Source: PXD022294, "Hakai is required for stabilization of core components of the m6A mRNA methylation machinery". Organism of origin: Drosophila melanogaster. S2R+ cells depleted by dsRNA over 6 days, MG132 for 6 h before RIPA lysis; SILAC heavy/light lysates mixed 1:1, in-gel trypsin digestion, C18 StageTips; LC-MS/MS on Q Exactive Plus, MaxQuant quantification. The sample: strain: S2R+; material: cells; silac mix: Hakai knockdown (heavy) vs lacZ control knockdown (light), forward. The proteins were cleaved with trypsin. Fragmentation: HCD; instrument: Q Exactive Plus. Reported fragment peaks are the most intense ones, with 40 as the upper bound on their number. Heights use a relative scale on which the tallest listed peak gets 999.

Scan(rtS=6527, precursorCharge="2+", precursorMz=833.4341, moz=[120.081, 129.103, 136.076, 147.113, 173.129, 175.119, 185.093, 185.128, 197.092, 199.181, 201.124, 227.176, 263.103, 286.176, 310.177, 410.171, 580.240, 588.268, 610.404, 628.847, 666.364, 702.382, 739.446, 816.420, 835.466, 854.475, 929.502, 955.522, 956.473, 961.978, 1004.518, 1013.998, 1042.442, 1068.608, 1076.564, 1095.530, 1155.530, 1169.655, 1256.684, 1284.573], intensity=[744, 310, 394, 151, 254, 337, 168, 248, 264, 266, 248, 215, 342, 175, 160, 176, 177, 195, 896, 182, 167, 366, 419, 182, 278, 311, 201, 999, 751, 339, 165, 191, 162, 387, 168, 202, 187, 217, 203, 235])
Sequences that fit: {"FDFSTITN(deam)EPPLKR": "99%"}
Mods: deamidation on N8; Elemental formula: C76H116N18O24; Theoretical neutral mass: 1664.8410 Da; Error: +7.6 ppm; Explained intensity: 48%; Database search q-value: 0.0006
Fragment annotation: imm F = 120.081, y1 = 175.119, b2 = 263.103, b3 = 410.171, b5-H2O = 580.240, y5 = 610.404, y11^2 = 628.847, y12^2 = 702.382, y6 = 739.446, y7 = 854.475, y8 = 955.522, y9 = 1068.608, y10 = 1169.655, y11 = 1256.684